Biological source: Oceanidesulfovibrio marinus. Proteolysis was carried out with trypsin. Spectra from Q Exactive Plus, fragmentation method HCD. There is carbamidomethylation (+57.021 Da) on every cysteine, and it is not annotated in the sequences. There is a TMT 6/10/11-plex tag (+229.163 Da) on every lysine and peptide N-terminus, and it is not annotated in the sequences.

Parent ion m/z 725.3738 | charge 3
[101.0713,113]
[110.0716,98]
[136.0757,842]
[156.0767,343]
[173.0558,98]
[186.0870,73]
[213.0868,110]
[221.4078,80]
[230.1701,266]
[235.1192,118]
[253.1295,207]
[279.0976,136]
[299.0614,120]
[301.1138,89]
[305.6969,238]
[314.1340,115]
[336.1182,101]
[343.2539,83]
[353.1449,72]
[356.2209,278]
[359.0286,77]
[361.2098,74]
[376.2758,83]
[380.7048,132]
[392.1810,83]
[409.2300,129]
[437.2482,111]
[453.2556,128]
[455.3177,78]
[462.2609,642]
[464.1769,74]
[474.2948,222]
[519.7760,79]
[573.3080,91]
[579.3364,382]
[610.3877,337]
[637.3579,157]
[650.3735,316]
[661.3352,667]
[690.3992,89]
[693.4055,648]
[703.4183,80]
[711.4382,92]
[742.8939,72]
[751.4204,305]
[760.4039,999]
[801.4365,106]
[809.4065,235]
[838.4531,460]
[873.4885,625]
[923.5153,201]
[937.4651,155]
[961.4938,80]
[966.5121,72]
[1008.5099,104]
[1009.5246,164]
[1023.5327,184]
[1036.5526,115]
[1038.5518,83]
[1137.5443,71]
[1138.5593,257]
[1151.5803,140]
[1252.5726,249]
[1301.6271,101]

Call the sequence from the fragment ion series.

The precursor, m/z 725.3738 with charge state 3+, has neutral mass 2173.100 Da.

y series (read from the C-terminus; start 19.018, water plus a proton):
y1 156.0767: +137.0589 = H
y2 253.1295: +97.0528 = P
y3 409.2300: +156.1005 = R
y5 579.3364: +170.1064 = a gap (could be A + V, or G + L/I, in either order)
y6 650.3735: +71.0371 = A
y7 751.4204: +101.0469 = T
y8 838.4531: +87.0327 = S
y9 966.5121: +128.0590 = Q
y10 1023.5327: +57.0206 = G
y11 1138.5593: +115.0266 = D
y12 1301.6271: +163.0678 = Y
From the end of the y ladder to the whole peptide (MH+): 872.48 = residues left unassigned

Reading from the N-terminal end, the b series starts at a proton (1.007):
b(n) 661.3352: +660.3279 = residues left unassigned
b(n) 760.4039: +99.0687 = V
b(n) 873.4885: +113.0846 = L/I
b(n) 1036.5526: +163.0641 = Y
b(n) 1151.5803: +115.0277 = D

Sequence with mass gaps: <660.3279>VLYDGQSTA<170.1064>RPH. I and L are not distinguished.

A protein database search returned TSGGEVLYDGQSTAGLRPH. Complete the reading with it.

660.3279: [TMT6plex]-TSGGE, 660.328 by calculation
170.1064: GL, 170.106 by calculation
The peptide's calculated mass is 2173.097 Da.

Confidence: 99%
Ions assigned: 156.0767 = y1 | 253.1295 = y2 | 409.2300 = y3 | 579.3364 = y5 | 650.3735 = y6 | 751.4204 = y7 | 838.4531 = y8 | 966.5121 = y9 | 1023.5327 = y10 | 1138.5593 = y11 | 1301.6271 = y12 | 661.3352 = b5 | 760.4039 = b6 | 873.4885 = b7 | 1036.5526 = b8 | 1151.5803 = b9 | 961.4938 = b17^2 | 235.1192 = y2-H2O | 173.0558 = int(DG) | 186.0870 = int(GQ) | 279.0976 = int(YD) | 301.1138 = int(DGQ) | 336.1182 = int(YDG) | 392.1810 = int(LYD) | 464.1769 = int(YDGQ) | 101.0713 = Q immonium | 110.0716 = H immonium | 136.0757 = Y immonium | 230.1701 = intact tag